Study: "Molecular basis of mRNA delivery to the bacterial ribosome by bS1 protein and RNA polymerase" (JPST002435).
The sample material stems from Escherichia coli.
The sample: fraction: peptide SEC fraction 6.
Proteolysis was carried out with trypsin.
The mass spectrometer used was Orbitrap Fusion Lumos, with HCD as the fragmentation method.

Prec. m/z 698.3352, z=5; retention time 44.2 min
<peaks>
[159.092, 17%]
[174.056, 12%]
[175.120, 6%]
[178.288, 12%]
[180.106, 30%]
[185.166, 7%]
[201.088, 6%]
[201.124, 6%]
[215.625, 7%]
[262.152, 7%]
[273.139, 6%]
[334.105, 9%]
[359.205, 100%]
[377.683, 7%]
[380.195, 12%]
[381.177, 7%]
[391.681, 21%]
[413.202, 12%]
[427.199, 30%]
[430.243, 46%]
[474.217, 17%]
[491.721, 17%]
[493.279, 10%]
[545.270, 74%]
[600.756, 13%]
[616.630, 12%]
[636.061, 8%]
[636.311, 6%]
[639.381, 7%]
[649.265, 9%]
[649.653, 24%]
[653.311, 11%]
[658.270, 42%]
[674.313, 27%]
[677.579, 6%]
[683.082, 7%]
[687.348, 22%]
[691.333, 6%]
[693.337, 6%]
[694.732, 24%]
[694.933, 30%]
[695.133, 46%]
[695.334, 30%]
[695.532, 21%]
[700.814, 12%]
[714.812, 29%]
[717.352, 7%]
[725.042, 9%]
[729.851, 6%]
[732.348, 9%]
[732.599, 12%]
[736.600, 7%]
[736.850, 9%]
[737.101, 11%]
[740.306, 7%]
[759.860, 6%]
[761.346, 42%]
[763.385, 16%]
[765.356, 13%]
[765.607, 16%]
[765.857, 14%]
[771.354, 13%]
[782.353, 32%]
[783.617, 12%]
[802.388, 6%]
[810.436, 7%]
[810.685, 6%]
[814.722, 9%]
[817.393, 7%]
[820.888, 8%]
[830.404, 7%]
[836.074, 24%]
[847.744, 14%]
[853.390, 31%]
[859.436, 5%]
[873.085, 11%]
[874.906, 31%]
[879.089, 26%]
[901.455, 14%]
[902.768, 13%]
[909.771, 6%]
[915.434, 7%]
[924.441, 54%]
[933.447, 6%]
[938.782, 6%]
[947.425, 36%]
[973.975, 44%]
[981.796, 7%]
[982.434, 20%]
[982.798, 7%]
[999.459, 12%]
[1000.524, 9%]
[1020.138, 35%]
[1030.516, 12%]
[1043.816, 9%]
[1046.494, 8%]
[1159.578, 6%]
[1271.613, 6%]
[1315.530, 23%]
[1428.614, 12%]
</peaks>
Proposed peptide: LEHLC(cam)EAEW(diox)DLLVVDEAHHLVWSEDAPSR (fairly confident, 90%)
Modifications: carbamidomethylation on C5 and dioxidation on W9
Elemental formula: C153H227N41O51S
Matched intensity: 80%
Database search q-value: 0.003
Observed mass: 3486.640 Da
Order not fixed by the main ion series: L1-H3, E16-A17
What each peak is: {"175.12": "y1", "262.15": "y2", "359.21": "y3", "180.11": "y3^2", "430.24": "y4", "215.63": "y4^2", "545.27": "y5", "273.14": "y5^2", "674.31": "y6", "761.35": "y7", "381.18": "y7^2", "947.43": "y8", "474.22": "y8^2", "1046.49": "y9", "1159.58": "y10", "717.35": "y12^2", "817.39": "y14^2", "874.91": "y15^2", "924.44": "y16^2", "616.63": "y16^3", "973.98": "y17^2", "649.65": "y17^3", "1030.52": "y18^2", "687.35": "y18^3", "725.04": "y19^3", "763.39": "y20^3", "836.07": "y21^3", "879.09": "y22^3", "902.77": "y23^3", "380.20": "b3", "493.28": "b4", "653.31": "b5", "782.35": "b6", "391.68": "b6^2", "853.39": "b7", "427.20": "b7^2", "982.43": "b8", "491.72": "b8^2", "600.76": "b9^2", "1315.53": "b10", "658.27": "b10^2", "1428.61": "b11", "714.81": "b11^2", "771.35": "b12^2", "820.89": "b13^2", "814.72": "b20^3", "847.74": "b21^3", "909.77": "b22^3", "938.78": "b23^3", "981.80": "b24^3", "1020.14": "b25^3", "1043.82": "b26^3", "915.43": "y16-18^2", "649.27": "b10-18^2", "694.73": "parent-18^5", "694.93": "parent-17^5", "201.09": "int(EA)", "334.11": "int(W(diox)D)", "159.09": "W immonium", "695.13": "parent-17^5+i", "695.33": "parent-17^5+2i", "695.53": "parent-17^5+3i"}